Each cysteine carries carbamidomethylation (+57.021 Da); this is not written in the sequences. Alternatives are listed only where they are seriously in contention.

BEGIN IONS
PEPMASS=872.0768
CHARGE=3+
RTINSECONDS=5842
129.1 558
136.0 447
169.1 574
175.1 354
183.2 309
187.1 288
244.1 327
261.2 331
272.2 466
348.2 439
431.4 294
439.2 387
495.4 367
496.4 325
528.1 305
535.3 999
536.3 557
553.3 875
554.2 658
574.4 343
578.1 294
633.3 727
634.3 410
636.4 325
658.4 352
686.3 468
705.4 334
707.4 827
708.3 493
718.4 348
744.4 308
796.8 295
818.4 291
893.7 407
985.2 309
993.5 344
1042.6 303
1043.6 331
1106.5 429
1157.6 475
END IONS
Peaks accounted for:
129.1 y1-H2O+
261.2 y2+
348.2 y3+
495.4 y4+
686.3 b7+
707.4 y6+
708.3 y6+ isotope
818.4 y7-H2O+
893.7 y8+
993.5 b10+
Match: KSTAPSNPPIY[Phospho]PVSSNGEPDFSNK selected as M+1 (tentative); KSTAPSNPPIYPVS[Phospho]SNGEPDFSNK selected as M+1 (speculative); KSTAPSNPPIYPVSS[Phospho]NGEPDFSNK selected as M+1 (speculative)
Protein match: Mitochondrial import receptor subunit TOM70 (TOM70, P07213); Location: 64-87

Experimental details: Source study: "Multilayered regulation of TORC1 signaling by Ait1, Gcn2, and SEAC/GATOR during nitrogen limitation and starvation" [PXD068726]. This one is from Saccharomyces cerevisiae. Peptides were generated by digestion with trypsin. Mass spectrometer used: Orbitrap Fusion Lumos. Fragment m/z values are accurate only to about 0.5.